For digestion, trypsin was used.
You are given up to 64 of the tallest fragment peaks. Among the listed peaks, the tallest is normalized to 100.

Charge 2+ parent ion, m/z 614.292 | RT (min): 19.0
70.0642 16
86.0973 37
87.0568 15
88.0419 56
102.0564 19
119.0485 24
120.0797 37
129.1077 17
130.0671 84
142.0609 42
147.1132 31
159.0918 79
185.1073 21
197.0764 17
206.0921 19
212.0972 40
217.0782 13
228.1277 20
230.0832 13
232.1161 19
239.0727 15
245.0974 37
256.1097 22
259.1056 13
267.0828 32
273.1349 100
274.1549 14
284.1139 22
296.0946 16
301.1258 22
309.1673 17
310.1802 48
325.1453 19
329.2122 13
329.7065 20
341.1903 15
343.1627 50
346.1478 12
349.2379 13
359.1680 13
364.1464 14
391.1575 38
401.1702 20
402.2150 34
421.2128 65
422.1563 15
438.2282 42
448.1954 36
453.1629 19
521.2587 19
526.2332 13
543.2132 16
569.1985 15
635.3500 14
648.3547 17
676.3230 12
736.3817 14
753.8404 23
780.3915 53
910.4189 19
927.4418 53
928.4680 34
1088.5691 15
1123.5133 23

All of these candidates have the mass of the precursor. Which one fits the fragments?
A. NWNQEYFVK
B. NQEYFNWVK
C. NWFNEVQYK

Answer: C
b and y ions that find a matching peak: 4 for A, 1 for B and 7 for C.

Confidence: high
Identified fragments:
- 147.1132: y1 +K
- 310.1802: y2 +Y
- 438.2282: y3 +Q
- 780.3915: y6 +NEV
- 927.4418: y7 +F
- 301.1258: b2 +NW
- 448.1954: b3 +F
- 421.2128: y3-NH3
- 648.3547: y5-H2O
- 910.4189: y7-NH3
- 284.1139: b2-NH3
- 87.0568: a1
- 273.1349: a2
- 325.1453: internal NEV-H2O
- 343.1627: internal NEV
- 391.1575: internal FNE
- 102.0564: immonium E
- 120.0797: immonium F
- 159.0918: immonium W